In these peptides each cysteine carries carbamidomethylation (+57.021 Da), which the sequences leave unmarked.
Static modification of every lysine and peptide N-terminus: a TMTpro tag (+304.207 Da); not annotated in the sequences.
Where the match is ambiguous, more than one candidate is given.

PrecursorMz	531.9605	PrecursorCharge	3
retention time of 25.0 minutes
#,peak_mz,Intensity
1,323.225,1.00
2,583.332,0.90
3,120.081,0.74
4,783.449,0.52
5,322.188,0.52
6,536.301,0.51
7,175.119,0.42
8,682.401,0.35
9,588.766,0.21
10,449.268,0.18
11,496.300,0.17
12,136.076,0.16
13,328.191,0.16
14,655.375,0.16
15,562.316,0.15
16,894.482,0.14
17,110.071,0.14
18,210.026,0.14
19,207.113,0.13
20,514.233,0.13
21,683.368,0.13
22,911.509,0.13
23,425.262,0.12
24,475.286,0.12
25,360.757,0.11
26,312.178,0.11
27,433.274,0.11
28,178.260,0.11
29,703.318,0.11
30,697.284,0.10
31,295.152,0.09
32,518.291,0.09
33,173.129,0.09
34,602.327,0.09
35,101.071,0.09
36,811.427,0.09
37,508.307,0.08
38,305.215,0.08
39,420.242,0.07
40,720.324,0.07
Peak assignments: 101.071 -> imm. Q | 110.071 -> imm. H | 120.081 -> imm. F | 175.119 -> y(1) | 295.152 -> y(2)-17 | 305.215 -> intact tag | 312.178 -> y(2) | 322.188 -> ALH internal | 425.262 -> y(3) | 449.268 -> b(2) | 496.300 -> y(4) | 508.307 -> a(3) | 518.291 -> b(3)-18 | 536.301 -> b(3) | 583.332 -> y(5) | 655.375 -> a(4) | 682.401 -> y(6) | 683.368 -> b(4) | 783.449 -> y(7) | 811.427 -> b(5) | 894.482 -> y(8)-17 | 911.509 -> y(8)
Hits:
- GSSFQTVSALHR (99%)
Modified residues: only the fixed ones
Elemental formula: C63[13C]7H113N19[15N]2O21
Theoretical neutral mass: 1592.8595 Da
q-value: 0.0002
Measured neutral mass: 1592.860 Da

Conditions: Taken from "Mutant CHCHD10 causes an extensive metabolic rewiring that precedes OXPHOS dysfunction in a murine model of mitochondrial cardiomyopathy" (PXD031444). Species: Mus musculus. The sample: material: heart. Enzyme: trypsin. Fragmentation: HCD; instrument: Orbitrap Fusion Lumos.